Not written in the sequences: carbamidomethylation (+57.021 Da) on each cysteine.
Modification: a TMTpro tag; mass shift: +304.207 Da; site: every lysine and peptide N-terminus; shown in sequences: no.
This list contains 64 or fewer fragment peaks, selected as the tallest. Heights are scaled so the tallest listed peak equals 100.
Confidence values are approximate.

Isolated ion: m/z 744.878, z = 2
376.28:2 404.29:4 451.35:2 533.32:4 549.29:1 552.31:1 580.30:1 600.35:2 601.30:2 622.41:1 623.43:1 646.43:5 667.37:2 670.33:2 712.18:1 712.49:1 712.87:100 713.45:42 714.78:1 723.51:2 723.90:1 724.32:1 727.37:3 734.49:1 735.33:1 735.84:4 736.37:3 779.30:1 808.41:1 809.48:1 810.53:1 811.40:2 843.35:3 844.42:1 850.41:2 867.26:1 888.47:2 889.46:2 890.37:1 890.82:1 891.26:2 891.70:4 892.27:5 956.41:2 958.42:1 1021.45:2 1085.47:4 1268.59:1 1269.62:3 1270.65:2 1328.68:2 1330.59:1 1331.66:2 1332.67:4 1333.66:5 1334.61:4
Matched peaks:
712.87,parent-64^2
646.43,b(3)
1085.47,y(8)
533.32,b(2)
404.29,b(1)
843.35,y(6)
736.37,parent-17^2
956.41,y(7)
376.28,a(1)
Best match: VELPTCM(+15.99)YR
Posterior probability: 90%
Competing matches: none found
Modified residues: oxidation on M7
Elemental formula: C58[13C]7H106N14[15N]2O19S2
Calculated mass: 1487.7437 Da
Matched intensity: 50%
Bonds covered: 3 of 8
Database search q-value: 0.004
Taxon: Homo sapiens

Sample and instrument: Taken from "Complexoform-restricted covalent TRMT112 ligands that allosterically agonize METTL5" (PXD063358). Sample species: Homo sapiens. Sample conditions: strain: Ramos; material: cells; extract: streptavidin enrichment of probe-labelled proteins (protein-directed ABPP); method: TMT multiplex, MS3, Orbitrap; multiplexed conditions: DMSO or competitors FWG-1A, FWG-1B, FWG-2A, FWG-2B (50 µM, 3 h) followed by alkyne probes FWG-3A, FWG-3B, FWG-4A, FWG-4B (10 µM, 1 h); fraction: 07. Digestion enzyme: trypsin. Fragmented using CID.